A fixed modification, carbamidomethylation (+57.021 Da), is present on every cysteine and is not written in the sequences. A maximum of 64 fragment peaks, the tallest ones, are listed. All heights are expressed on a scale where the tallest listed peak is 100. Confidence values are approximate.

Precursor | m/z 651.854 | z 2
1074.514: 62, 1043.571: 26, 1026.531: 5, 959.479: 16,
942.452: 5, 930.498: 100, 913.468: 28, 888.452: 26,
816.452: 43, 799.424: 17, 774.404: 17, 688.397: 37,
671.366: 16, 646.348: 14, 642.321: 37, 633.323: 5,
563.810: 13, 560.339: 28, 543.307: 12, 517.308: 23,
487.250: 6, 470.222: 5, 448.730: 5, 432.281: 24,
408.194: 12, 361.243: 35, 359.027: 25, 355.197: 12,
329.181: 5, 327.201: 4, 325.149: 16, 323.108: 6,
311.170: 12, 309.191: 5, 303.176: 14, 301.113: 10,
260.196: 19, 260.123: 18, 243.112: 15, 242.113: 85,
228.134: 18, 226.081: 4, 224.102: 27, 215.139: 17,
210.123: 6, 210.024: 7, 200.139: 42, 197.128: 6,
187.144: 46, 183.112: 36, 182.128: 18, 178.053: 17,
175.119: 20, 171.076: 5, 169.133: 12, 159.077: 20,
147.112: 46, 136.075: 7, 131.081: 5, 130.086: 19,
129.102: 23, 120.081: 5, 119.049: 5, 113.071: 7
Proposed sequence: ASTLNQQQATLK
Certainty: very strong, 99%
Elemental formula: C54H95N17O20 | Monoisotopic mass: 1301.6939 Da | Backbone bonds with an ion: 10 of 11 | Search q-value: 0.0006 | Protein match: Myosin-I heavy chain (myoI, Q9U1M8)
Assignments: [(129.102, "y1-H2O"), (130.086, "y1-NH3"), (131.081, "a2"), (147.112, "y1"), (159.077, "b2"), (187.144, "internal-TL-CO"), (197.128, "internal-TL-H2O"), (200.139, "internal-LN-CO"), (215.139, "internal-TL"), (228.134, "internal-LN"), (242.113, "b3-H2O"), (260.123, "b3"), (260.196, "y2"), (311.170, "internal-TLN-H2O"), (329.181, "internal-TLN"), (355.197, "b4-H2O"), (361.243, "y3"), (432.281, "y4"), (470.222, "b5-NH3"), (487.250, "b5"), (543.307, "y5-NH3"), (560.339, "y5"), (563.810, "y10-H2O²⁺"), (671.366, "y6-NH3"), (688.397, "y6"), (799.424, "y7-NH3"), (816.452, "y7"), (913.468, "y8-NH3"), (930.498, "y8"), (942.452, "b9"), (1043.571, "y9")]

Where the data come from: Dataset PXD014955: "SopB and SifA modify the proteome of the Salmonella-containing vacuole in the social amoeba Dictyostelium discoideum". Species listed for the study: Dictyostelium discoideum and Salmonella enterica subsp. enterica serovar Typhimurium str. 14028S. Experimental condition: fraction: gel slice 1. Digestion was done with trypsin. Peptides were fragmented with HCD and the spectra were recorded on Q Exactive.